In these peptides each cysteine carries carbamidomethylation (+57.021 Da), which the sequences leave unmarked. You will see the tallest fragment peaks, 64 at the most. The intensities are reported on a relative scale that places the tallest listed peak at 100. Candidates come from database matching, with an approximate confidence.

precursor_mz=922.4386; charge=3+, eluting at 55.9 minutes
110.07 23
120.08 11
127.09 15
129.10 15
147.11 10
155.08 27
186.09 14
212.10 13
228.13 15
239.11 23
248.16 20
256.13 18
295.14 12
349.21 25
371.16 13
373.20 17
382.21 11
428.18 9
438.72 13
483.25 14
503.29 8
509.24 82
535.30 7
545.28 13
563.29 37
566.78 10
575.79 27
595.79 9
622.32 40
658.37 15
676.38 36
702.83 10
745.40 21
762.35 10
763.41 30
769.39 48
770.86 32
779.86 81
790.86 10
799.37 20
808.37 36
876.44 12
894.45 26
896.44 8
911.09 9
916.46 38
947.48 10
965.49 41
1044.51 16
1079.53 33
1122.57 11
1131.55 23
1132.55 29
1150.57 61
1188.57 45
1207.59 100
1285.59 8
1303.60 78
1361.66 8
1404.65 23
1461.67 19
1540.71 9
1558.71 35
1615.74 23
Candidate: HTGPGILSMANAGPGTN(+0.98)GSQFFICTTK
Confidence in the match: 99%
Next best: none
Modifications: deamidation on N17; Formula: C119H185N33O39S2; Calculated mass: 2764.2949 Da; Precursor error: -0.3 ppm; Share of listed intensity explained: 95%; Order not fixed by the main ion series: H1-T2, G3-I6
Peaks accounted for: imm H = 110.07, imm F = 120.08, internal-GP-CO = 127.09, y1-H2O+ = 129.10, y1+ = 147.11, internal-GP = 155.08, internal-AN = 186.09, internal-GPG = 212.10, b2+ = 239.11, y2+ = 248.16, internal-TGP = 256.13, y3+ = 349.21, internal-PGTN(+0.98) = 371.16, b8-H2O++ = 373.20, b8++ = 382.21, internal-PGTN(+0.98)G = 428.18, b9-H2O++ = 438.72, b10++ = 483.25, y4+ = 509.24, a6+ = 535.30, b6-H2O+ = 545.28, b6+ = 563.29, b12-H2O++ = 566.78, b12++ = 575.79, b13-NH3++ = 595.79, y5+ = 622.32, b7-H2O+ = 658.37, b7+ = 676.38, y12++ = 702.83, b8-H2O+ = 745.40, b8+ = 763.41, y6+ = 769.39, y14-H2O++ = 770.86, y14++ = 779.86, y15-H2O++ = 799.37, y15++ = 808.37, b9-H2O+ = 876.44, b9+ = 894.45, y7+ = 916.46, b10-H2O+ = 947.48, b10+ = 965.49, y8+ = 1044.51, b11+ = 1079.53, a12+ = 1122.57, y9+ = 1131.55, b12-H2O+ = 1132.55, b12+ = 1150.57, y10+ = 1188.57, b13+ = 1207.59, y11-H2O+ = 1285.59, y11+ = 1303.60, b15+ = 1361.66, y12+ = 1404.65, y13+ = 1461.67, y14-H2O+ = 1540.71, y14+ = 1558.71, y15+ = 1615.74

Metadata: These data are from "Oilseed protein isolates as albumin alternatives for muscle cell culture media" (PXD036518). Sample conditions: organism: Glycine max; material: soybean protein isolate; extract: alkaline extraction, acid precipitation, soluble at pH 7.2, ultrafiltration 3 kDa. Protease: trypsin. Precursors were fragmented using HCD; instrument: Orbitrap Exploris 480.